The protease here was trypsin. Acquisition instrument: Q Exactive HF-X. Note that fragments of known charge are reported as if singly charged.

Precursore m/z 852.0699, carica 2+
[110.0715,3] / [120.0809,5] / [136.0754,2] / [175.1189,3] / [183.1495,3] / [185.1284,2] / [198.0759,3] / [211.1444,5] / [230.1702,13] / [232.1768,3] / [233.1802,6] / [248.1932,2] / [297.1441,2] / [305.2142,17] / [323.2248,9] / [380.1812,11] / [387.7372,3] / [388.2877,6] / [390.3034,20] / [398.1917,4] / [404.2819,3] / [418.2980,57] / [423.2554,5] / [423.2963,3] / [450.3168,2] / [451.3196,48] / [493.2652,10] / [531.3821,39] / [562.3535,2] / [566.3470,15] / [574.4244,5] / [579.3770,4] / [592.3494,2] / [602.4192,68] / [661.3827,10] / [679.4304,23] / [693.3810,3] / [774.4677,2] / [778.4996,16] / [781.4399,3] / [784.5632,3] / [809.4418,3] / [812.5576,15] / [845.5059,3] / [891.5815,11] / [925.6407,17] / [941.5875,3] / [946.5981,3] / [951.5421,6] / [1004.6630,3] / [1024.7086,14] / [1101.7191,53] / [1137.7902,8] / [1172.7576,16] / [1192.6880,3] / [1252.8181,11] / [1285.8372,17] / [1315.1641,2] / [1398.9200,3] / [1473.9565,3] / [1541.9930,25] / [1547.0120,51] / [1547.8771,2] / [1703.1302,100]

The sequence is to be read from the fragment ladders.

From precursor m/z 852.0699 and charge 2+, the neutral mass comes to 1702.125 Da.

The y-ion series, read from the C-terminus, with a start of 19.018 (water plus a proton):
y1 451.3196: +432.3018 = K(+304.21)
y2 566.3470: +115.0274 = D
y3 679.4304: +113.0834 = L/I
y4 778.4996: +99.0692 = V
y5 891.5815: +113.0819 = L/I
y6 1004.6630: +113.0815 = L/I
y7 1101.7191: +97.0561 = P
y8 1172.7576: +71.0385 = A
y9 1285.8372: +113.0796 = L/I
Subtracting the last y ion from MH+: 417.30 = L/I with the terminal +304.21

b-ion series, N-terminus onward, starting at 1.007 (a proton):
b1 418.2980: +417.2907 = L/I with the terminal +304.21
b2 531.3821: +113.0841 = L/I
b3 602.4192: +71.0371 = A
b5 812.5576: +210.1384 = a gap that fits L/I + P (order open)
b6 925.6407: +113.0831 = L/I
b7 1024.7086: +99.0679 = V
b8 1137.7902: +113.0816 = L/I
b9 1252.8181: +115.0279 = D
From the last b ion up to MH+ less water: 432.30 = K(+304.21)

[TMTpro]-ILAPLLVLDK[TMTpro], calculated mass 1702.125 Da, is the peptide that was matched. Caveat: nothing in these steps tells L from I.

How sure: very strong
Peak labels:
  183.15 int(PL-CO)
  185.13 int(LA)
  211.14 int(PL)
  305.21 tag ion
  390.30 a1
  418.30 b1
  423.30 int(PLLV)
  451.32 y1
  531.38 b2
  566.35 y2
  574.42 a3
  602.42 b3
  679.43 y3
  778.50 y4
  784.56 a5
  812.56 b5
  891.58 y5
  925.64 b6
  1004.66 y6
  1024.71 b7
  1101.72 y7
  1137.79 b8
  1172.76 y8
  1252.82 b9
  1285.84 y9
  1703.13 precursor